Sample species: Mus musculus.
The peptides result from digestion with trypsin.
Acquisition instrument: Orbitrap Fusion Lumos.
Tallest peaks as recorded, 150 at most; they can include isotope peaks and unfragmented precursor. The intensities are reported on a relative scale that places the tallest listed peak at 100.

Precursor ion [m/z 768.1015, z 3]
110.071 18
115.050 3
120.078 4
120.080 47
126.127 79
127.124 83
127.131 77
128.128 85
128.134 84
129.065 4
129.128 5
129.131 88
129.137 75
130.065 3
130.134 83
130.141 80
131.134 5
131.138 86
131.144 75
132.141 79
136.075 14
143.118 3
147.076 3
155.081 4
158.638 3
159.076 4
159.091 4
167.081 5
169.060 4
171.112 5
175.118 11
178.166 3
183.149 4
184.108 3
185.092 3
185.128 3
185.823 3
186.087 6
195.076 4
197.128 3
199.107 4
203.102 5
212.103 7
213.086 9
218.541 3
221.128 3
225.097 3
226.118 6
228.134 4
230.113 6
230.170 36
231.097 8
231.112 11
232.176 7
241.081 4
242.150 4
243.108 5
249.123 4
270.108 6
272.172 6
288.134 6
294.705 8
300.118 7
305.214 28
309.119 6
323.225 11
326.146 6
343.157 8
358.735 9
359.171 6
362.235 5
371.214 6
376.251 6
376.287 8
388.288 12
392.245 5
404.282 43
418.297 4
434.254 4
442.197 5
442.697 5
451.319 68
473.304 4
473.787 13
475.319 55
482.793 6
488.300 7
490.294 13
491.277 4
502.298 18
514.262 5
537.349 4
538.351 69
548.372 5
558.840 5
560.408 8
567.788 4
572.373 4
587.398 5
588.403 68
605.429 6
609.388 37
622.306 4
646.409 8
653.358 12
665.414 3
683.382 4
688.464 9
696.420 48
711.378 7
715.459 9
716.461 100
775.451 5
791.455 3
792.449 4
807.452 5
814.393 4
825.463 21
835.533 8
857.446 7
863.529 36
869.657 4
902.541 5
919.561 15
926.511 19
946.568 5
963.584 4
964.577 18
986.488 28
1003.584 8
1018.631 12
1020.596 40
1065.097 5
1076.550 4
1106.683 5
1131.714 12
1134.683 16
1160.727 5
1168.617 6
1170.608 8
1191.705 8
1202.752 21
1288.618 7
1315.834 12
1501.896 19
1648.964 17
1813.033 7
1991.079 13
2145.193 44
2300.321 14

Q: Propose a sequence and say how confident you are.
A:
- [TMTpro]-VALQFTGLGGQTESASK[TMTpro] [firm]

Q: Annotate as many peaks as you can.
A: [(115.050, "internal GG"), (120.080, "immonium F"), (126.127, "reporter"), (127.124, "reporter"), (127.131, "reporter"), (128.128, "reporter"), (128.134, "reporter"), (129.128, "reporter"), (129.131, "reporter"), (129.137, "reporter"), (130.134, "reporter"), (130.141, "reporter"), (131.134, "reporter"), (131.138, "reporter"), (131.144, "reporter"), (132.141, "reporter"), (143.118, "internal GL-CO"), (159.076, "internal TG"), (171.112, "internal GL"), (185.128, "internal AL"), (186.087, "internal GQ"), (203.102, "internal TE-CO"), (212.103, "internal QT-H2O"), (213.086, "internal TE-H2O"), (221.128, "internal FT-CO"), (228.134, "internal GLG"), (230.113, "internal QT"), (231.097, "internal TE"), (231.112, "internal FT-H2O"), (242.150, "internal LQ"), (243.108, "internal GGQ"), (249.123, "internal FT"), (305.214, "intact tag"), (376.287, "a1+"), (404.282, "b1+"), (451.319, "y1+"), (475.319, "b2+"), (538.351, "y2+"), (560.408, "a3+"), (588.403, "b3+"), (609.388, "y3+"), (688.464, "a4+"), (696.420, "y4+"), (711.378, "y12-H2O++"), (716.461, "b4+"), (807.452, "y5-H2O+"), (825.463, "y5+"), (835.533, "a5+"), (863.529, "b5+"), (926.511, "y6+"), (946.568, "b6-H2O+"), (964.577, "b6+"), (1003.584, "b7-H2O+"), (1106.683, "a8+"), (1134.683, "b8+"), (1168.617, "y9+"), (1191.705, "b9+")]

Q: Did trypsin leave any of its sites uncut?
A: The peptide contains none.

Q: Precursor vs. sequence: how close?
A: From the calculated m/z, 768.1015, an error of 0.0 ppm follows.